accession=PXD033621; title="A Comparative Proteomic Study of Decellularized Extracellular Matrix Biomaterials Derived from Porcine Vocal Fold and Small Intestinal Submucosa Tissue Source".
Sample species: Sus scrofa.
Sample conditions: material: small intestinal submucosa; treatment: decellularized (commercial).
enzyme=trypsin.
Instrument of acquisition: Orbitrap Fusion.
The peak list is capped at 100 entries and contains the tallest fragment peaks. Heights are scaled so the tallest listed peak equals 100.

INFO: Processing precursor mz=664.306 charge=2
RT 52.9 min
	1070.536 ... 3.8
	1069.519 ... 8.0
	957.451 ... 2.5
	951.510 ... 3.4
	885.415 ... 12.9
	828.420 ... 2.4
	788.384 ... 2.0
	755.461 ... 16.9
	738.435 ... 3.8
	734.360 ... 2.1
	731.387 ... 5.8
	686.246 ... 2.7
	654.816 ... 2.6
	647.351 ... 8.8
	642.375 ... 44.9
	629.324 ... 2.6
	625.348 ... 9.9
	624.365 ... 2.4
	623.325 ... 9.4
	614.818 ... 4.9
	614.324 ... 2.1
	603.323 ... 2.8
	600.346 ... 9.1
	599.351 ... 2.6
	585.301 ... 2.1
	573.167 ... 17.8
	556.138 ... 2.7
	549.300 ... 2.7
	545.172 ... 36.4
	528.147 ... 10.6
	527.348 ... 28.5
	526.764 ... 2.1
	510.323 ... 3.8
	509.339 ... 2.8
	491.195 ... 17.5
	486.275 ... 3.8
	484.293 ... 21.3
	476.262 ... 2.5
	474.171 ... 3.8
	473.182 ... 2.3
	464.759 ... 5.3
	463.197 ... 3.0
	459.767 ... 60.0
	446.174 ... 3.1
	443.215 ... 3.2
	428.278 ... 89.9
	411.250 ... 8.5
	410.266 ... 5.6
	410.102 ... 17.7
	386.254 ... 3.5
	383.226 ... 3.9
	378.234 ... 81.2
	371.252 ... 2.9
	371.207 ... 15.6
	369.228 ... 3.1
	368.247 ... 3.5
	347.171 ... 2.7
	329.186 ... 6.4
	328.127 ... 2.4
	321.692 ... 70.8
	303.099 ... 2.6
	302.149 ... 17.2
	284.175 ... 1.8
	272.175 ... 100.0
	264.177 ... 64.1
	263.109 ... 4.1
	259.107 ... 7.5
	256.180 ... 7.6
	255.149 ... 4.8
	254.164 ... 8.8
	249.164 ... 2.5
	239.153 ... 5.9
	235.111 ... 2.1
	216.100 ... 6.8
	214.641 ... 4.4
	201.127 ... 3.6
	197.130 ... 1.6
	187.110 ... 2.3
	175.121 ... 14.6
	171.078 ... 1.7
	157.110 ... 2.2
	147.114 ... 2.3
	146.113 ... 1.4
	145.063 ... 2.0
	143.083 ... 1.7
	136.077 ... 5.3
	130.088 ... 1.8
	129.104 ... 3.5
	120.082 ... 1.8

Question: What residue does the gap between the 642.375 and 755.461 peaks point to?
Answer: The gap equals 113.086 and corresponds to leucine or isoleucine (L/I), which has a residue mass of 113.084.

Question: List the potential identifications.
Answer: SGNC[Trioxidation]YLDVRPR (0.90)

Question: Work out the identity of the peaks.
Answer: 136.077 Y immonium; 145.063 b2; 157.110 y1-H2O; 175.121 y1; 254.164 y2-H2O; 255.149 y2-NH3; 256.180 internal VR; 259.107 b3; 272.175 y2; 321.692 y5++; 369.228 y6-H2O++; 371.207 internal DVR; 378.234 y6++; 410.102 b4; 410.266 y3-H2O; 411.250 y3-NH3; 428.278 y3; 459.767 y7++; 484.293 internal LDVR; 509.339 y4-H2O; 510.323 y4-NH3; 527.348 y4; 545.172 a5; 556.138 b5-NH3; 573.167 b5; 624.365 y5-H2O; 625.348 y5-NH3; 642.375 y5; 686.246 b6; 738.435 y6-NH3; 755.461 y6; 1069.519 y8

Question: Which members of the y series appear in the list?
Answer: y1, y2, y3, y4, y5, y6, y7 and y8.

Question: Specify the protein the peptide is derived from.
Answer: Fibrillin-1 (FBN1, Q9TV36), residues 1531 to 1541; it is shared, with other genes numbering 8.

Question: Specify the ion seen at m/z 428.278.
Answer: The ion y3 gives the peak at m/z 428.278; it corresponds to the last 3 residues (RPR), charge 1+.